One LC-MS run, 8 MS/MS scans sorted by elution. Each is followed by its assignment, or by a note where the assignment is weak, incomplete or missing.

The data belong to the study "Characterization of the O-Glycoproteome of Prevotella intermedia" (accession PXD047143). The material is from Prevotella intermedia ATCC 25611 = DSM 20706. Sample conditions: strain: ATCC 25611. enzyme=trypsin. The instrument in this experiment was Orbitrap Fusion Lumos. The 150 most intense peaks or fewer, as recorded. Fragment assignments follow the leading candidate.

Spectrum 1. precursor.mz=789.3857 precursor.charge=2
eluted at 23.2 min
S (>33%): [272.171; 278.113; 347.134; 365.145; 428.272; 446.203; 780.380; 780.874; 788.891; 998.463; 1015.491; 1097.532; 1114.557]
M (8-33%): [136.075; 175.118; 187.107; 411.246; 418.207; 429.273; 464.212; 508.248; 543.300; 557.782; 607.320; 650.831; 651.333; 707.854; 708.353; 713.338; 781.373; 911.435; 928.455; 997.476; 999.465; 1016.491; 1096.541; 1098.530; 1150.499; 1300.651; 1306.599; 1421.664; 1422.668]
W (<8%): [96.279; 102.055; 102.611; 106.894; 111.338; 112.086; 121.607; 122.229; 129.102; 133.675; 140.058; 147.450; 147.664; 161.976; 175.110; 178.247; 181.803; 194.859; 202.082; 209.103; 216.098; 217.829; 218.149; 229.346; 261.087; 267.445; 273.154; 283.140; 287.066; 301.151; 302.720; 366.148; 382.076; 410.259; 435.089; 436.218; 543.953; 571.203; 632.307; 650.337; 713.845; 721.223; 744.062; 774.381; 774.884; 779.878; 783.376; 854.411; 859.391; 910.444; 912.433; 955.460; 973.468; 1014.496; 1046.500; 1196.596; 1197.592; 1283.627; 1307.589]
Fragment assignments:
112.09,imm R-NH3
136.08,imm Y
175.12,y1
187.11,internal-SV
202.08,internal-NS
216.10,internal-SGA
261.09,b2-NH3
272.17,y2
278.11,b2
283.14,internal-NSV-H2O
301.15,internal-NSV
347.13,b3-H2O
365.15,b3
366.15,b3 iso1
410.26,y3-H2O
411.25,y3-NH3
428.27,y3
429.27,y3 iso1
436.22,y7^2+
446.20,b4-H2O
464.21,b4
508.25,y9^2+
543.30,y4
557.78,y10^2+
607.32,y11^2+
632.31,b6-H2O
650.83,y12^2+
651.33,y12^2+ iso1
707.85,y13^2+
708.35,y13^2+ iso1
780.38,precursor-H2O^2+
780.87,precursor-NH3^2+
781.37,precursor-NH3^2+ iso1
783.38,y6-NH3
854.41,y7-NH3
910.44,y8-H2O
911.44,y8-NH3
912.43,y8-NH3 iso1
928.46,y8
997.48,y9-H2O
998.46,y9-NH3
999.47,y9-NH3 iso1
1015.49,y9
1016.49,y9 iso1
1096.54,y10-H2O
1097.53,y10-NH3
1098.53,y10-NH3 iso1
1114.56,y10
1150.50,b11
1196.60,y11-NH3
1197.59,y11-NH3 iso1
1283.63,y12-NH3
1300.65,y12
1306.60,b12
Proposed peptides: {"YNSVVSGAQQ[+0.9840]DRPR": "75%", "YNSVVSGAQ[+0.9840]QDRPR": "20%"}
Neutral mass: 1576.757 Da

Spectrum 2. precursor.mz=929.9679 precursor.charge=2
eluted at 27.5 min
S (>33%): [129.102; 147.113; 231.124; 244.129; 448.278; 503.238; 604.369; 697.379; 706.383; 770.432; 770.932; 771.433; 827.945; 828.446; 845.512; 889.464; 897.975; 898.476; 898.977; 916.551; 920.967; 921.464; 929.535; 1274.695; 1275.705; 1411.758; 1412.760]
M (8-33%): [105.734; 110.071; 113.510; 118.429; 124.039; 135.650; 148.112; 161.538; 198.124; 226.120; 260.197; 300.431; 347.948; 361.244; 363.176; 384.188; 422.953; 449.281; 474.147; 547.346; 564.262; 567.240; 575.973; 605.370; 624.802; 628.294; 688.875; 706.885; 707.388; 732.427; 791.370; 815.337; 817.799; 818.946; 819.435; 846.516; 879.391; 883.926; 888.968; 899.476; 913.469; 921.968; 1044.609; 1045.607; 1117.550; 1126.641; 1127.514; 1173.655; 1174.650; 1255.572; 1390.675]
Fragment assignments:
110.07,imm H
129.10,y1-H2O
147.11,y1
244.13,internal-N[+0.9840]K
260.20,y2
361.24,y3
384.19,b4-CH4SO
448.28,y4
449.28,y4 iso1
547.35,y5
564.26,b10^2+
567.24,b5-H2O
604.37,y6
605.37,y6 iso1
628.29,b11^2+
697.38,y13-H2O^2+
706.38,y13^2+
706.89,y13^2+ iso1
707.39,y13^2+ iso2
732.43,y7
770.43,y14^2+
770.93,y14^2+ iso1
771.43,y14^2+ iso2
791.37,b15-H2O^2+
815.34,b7
818.95,y15-H2O^2+
819.44,y15-NH3^2+
827.95,y15^2+
828.45,y15^2+ iso1
845.51,y8
846.52,y8 iso1
897.98,precursor-CH4SO^2+
898.48,precursor-CH4SO^2+ iso1
898.98,precursor-CH4SO^2+ iso2
899.48,precursor-CH4SO^2+ iso3
916.55,y9
920.97,precursor-H2O^2+
921.46,precursor-H2O^2+ iso1
921.97,precursor-H2O^2+ iso2
1044.61,y10
1045.61,y10 iso1
1127.51,b10
1173.66,y11
1174.65,y11 iso1
1255.57,b11
1274.70,y12
1275.71,y12 iso1
1411.76,y13
1412.76,y13 iso1
Proposed peptides: {"GM[+15.9949]N[+0.9840]KHTEQALQGVSTLK": "98%"}
Formula: C77H131N23O28S
Error: -2.3 ppm
Explained intensity: 78%
Backbone bonds with an ion: 15 of 16
Neutral mass: 1857.921 Da
Order not fixed by the main ion series: G1-M2

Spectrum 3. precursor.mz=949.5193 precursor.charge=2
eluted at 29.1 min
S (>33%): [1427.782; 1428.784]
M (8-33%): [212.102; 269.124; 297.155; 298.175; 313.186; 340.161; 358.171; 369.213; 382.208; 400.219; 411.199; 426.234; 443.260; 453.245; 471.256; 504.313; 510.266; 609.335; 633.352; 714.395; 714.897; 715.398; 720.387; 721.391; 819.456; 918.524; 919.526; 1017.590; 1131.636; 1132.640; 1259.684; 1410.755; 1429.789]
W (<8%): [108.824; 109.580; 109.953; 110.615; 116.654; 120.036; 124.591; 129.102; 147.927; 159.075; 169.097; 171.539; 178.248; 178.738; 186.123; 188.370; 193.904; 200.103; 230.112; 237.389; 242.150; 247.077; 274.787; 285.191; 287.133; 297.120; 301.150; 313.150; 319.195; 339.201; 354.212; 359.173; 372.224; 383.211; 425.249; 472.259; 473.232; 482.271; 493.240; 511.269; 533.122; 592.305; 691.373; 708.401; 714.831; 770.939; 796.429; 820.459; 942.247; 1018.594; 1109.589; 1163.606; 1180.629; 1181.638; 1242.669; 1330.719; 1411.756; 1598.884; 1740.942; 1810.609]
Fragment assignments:
129.10,y1-H2O
159.08,b2
169.10,internal-PA
200.10,internal-AQ
212.10,b3-H2O
230.11,b3
242.15,internal-AGL
287.13,internal-SAAG
297.16,internal-PAQ
301.15,b4
313.19,internal-NVV
319.20,y3
339.20,internal-AGLP
340.16,b5-H2O
358.17,b5
359.17,b5 iso1
411.20,internal-PAQN
443.26,a6
453.25,b6-H2O
471.26,b6
472.26,b6 iso1
473.23,internal-SEK[+57.0215]A
504.31,y4
510.27,internal-PAQNV
511.27,internal-PAQNV iso1
609.34,internal-PAQNVV
633.35,y5
714.40,y13^2+
714.90,y13^2+ iso1
715.40,y13^2+ iso2
720.39,y6
721.39,y6 iso1
770.94,y14^2+
819.46,y7
820.46,y7 iso1
918.52,y8
919.53,y8 iso1
1017.59,y9
1018.59,y9 iso1
1131.64,y10
1132.64,y10 iso1
1242.67,y11-NH3
1259.68,y11
1330.72,y12
1410.76,y13-NH3
1411.76,y13-NH3 iso1
1427.78,y13
1428.78,y13 iso1
1429.79,y13 iso2
Proposed peptides: {"ASAAGLPAQNVVVSEK[+57.0215]ATK": "75%"}
Neutral mass: 1897.024 Da

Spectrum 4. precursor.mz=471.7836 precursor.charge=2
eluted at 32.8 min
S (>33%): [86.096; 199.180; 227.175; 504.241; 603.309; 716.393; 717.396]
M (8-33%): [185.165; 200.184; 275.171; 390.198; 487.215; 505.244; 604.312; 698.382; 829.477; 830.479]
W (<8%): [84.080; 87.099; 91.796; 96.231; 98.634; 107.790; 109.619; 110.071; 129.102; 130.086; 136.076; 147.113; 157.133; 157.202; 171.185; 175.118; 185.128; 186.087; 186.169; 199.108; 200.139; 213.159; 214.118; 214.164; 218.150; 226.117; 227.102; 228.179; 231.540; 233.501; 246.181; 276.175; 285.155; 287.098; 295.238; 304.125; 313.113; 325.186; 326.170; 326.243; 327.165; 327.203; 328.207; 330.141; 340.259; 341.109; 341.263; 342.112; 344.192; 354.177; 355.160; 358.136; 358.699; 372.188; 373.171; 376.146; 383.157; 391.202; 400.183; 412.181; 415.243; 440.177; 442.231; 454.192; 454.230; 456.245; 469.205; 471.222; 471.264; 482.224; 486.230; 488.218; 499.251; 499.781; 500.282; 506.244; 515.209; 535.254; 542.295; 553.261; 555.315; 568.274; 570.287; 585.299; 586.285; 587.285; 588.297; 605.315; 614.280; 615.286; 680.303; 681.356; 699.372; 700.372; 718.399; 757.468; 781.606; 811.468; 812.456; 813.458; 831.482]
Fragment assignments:
84.08,imm K-NH3
86.10,imm L/I
87.10,imm L/I iso1
129.10,y1-H2O
130.09,y1-NH3
147.11,y1
185.17,internal-LV-CO
186.17,internal-LV-CO iso1
199.18,a2
200.14,y2-H2O
200.18,a2 iso1
213.16,internal-LV
214.12,internal-VN
214.16,internal-LV iso1
218.15,y2
227.18,b2
228.18,b2 iso1
275.17,y3
276.18,y3 iso1
287.10,internal-NN[+0.9840]G
326.24,internal-LLV
327.20,internal-LVN
328.21,internal-LVN iso1
340.26,b3
341.26,b3 iso1
358.14,internal-NN[+0.9840]GA
358.70,y7^2+
372.19,y4-H2O
373.17,y4-NH3
390.20,y4
391.20,y4 iso1
415.24,y8^2+
442.23,internal-LVNN[+0.9840]
487.22,y5-NH3
488.22,y5-NH3 iso1
504.24,y5
505.24,y5 iso1
506.24,y5 iso2
586.29,y6-NH3
587.29,y6-NH3 iso1
603.31,y6
604.31,y6 iso1
605.32,y6 iso2
699.37,y7-NH3
700.37,y7-NH3 iso1
716.39,y7
717.40,y7 iso1
718.40,y7 iso2
812.46,y8-NH3
813.46,y8-NH3 iso1
829.48,y8
830.48,y8 iso1
831.48,y8 iso2
Proposed peptides: {"ILLVNN[+0.9840]GAK": "99%"}
Formula: C42H75N11O13
Error: -2.1 ppm
Explained intensity: 90%
Backbone bonds with an ion: 8 of 8
Neutral mass: 941.553 Da
Order not fixed by the main ion series: none

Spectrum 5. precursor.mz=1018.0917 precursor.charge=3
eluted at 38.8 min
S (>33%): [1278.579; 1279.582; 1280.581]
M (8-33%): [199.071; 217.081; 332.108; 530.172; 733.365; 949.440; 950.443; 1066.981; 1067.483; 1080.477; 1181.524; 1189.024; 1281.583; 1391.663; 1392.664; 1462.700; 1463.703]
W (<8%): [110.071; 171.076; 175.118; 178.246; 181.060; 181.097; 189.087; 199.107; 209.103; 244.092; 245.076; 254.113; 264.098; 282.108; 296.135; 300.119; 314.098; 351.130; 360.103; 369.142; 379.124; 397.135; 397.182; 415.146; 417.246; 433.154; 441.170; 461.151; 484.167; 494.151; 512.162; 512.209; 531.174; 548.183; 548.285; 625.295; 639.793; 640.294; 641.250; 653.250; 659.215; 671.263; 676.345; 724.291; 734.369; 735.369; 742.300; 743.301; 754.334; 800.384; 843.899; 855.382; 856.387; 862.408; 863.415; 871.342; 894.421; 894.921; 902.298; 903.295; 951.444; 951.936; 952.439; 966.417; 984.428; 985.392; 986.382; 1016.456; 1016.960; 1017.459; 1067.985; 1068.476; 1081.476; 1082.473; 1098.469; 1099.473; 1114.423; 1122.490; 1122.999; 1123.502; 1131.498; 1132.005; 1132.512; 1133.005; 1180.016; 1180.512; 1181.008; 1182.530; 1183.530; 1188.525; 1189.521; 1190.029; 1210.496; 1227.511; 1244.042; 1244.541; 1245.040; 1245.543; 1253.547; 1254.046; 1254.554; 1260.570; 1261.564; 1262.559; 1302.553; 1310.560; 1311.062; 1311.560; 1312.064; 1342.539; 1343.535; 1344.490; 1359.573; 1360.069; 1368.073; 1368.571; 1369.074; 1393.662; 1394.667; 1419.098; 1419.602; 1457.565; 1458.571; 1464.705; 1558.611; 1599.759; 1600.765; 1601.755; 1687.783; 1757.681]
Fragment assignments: no assignments
Proposed peptides: no peptide assigned
Neutral mass: 3051.253 Da

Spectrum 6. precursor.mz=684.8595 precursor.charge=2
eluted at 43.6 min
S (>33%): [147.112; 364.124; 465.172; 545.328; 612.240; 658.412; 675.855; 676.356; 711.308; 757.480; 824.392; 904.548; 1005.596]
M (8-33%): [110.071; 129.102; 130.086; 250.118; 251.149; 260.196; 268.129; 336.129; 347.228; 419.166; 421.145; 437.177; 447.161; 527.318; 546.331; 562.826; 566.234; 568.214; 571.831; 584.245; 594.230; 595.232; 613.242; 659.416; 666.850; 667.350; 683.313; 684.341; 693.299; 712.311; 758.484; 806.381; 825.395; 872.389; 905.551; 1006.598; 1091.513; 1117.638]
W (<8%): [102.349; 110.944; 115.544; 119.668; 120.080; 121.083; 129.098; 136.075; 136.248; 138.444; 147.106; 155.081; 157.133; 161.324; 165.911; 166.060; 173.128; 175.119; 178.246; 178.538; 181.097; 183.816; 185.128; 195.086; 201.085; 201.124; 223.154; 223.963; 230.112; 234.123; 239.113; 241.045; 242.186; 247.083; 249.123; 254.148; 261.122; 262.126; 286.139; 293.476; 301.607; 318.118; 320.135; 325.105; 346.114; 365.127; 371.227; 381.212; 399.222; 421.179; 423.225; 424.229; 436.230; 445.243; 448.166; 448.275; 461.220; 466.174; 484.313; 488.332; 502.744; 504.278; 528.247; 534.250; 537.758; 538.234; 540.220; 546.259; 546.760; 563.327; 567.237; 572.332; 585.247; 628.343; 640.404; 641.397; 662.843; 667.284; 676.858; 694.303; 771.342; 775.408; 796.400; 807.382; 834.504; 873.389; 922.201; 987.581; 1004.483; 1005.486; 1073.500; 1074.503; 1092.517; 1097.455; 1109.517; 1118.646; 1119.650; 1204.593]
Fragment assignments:
110.07,imm H
120.08,imm F
129.10,y1-H2O
130.09,y1-NH3
147.11,y1
173.13,internal-SI-CO
201.12,internal-SI
239.11,internal-HT
242.19,y2-H2O
249.12,internal-TF
260.20,y2
268.13,internal-PTS-H2O
286.14,internal-PTS
336.13,a3
346.11,b3-H2O
347.23,y3
364.12,b3
365.13,b3 iso1
399.22,internal-LPTS
437.18,a4
447.16,b4-H2O
448.17,b4-H2O iso1
448.28,y4
465.17,b4
466.17,b4 iso1
502.74,b9-H2O^2+
527.32,y5-H2O
545.33,y5
546.26,b10-H2O^2+
546.33,y5 iso1
546.76,b10-H2O^2+ iso1
562.83,y10-H2O^2+
563.33,y10-H2O^2+ iso1
571.83,y10^2+
572.33,y10^2+ iso1
584.25,a5
585.25,a5 iso1
594.23,b5-H2O
595.23,b5-H2O iso1
612.24,b5
613.24,b5 iso1
640.40,y6-H2O
658.41,y6
659.42,y6 iso1
675.86,precursor-H2O^2+
676.36,precursor-H2O^2+ iso1
676.86,precursor-H2O^2+ iso2
683.31,a6
693.30,b6-H2O
694.30,b6-H2O iso1
711.31,b6
712.31,b6 iso1
757.48,y7
758.48,y7 iso1
796.40,a7
806.38,b7-H2O
807.38,b7-H2O iso1
824.39,b7
825.40,b7 iso1
904.55,y8
905.55,y8 iso1
987.58,y9-H2O
1004.48,b9-H2O
1005.49,b9-H2O iso1
1005.60,y9
1006.60,y9 iso1
1091.51,b10-H2O
1092.52,b10-H2O iso1
1109.52,b10
1204.59,b11-H2O
Proposed peptides: {"[-18.0106]-EDHTFVLPTSIK": "75%"}
Neutral mass: 1367.704 Da

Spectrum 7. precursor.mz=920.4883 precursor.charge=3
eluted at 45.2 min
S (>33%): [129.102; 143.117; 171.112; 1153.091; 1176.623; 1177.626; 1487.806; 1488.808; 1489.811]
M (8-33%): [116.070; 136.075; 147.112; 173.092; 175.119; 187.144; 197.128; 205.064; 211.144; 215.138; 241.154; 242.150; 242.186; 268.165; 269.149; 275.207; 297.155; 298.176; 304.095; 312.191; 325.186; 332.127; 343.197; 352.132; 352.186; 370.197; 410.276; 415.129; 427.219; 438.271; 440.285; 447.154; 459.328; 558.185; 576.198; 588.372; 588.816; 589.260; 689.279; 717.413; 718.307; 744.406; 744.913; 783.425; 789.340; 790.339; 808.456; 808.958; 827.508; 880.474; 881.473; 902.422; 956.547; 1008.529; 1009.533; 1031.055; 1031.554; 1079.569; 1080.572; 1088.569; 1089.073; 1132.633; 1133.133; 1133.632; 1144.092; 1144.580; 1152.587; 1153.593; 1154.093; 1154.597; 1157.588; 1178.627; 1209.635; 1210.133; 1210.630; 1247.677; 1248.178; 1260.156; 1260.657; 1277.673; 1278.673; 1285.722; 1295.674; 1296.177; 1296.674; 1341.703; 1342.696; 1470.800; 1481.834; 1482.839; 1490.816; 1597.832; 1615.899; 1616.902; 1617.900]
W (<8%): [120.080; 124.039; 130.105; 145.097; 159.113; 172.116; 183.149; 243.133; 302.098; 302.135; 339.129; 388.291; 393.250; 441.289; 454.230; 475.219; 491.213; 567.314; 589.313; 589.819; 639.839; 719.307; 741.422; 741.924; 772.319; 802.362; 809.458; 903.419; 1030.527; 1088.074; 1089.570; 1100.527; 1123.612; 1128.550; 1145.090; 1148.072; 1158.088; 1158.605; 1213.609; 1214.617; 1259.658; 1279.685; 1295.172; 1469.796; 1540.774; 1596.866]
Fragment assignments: no assignments
Proposed peptides: unidentified
Neutral mass: 2758.443 Da

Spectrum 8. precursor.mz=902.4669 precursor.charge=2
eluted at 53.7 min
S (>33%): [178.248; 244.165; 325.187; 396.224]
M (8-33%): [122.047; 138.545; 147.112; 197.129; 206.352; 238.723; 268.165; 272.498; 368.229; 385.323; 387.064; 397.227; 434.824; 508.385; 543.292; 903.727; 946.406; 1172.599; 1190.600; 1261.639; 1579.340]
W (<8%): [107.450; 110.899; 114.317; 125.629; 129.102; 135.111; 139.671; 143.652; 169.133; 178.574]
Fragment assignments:
129.10,y1-H2O
147.11,y1
169.13,a2
197.13,b2
244.17,y2
268.17,b3
325.19,b4
368.23,a5
396.22,b5
397.23,b5 iso1
543.29,b6
946.41,b10
1172.60,y11-H2O
1190.60,y11
1261.64,y12
Proposed peptides: {"[+26.0157]-IGAGAFADC[+57.0215]GLTSISIPK": "90%"}
Error: -2.5 ppm
Explained intensity: 67%
Backbone bonds with an ion: 9 of 17
Neutral mass: 1802.919 Da
Order not fixed by the main ion series: I1-G2, D8-G10, L11-I16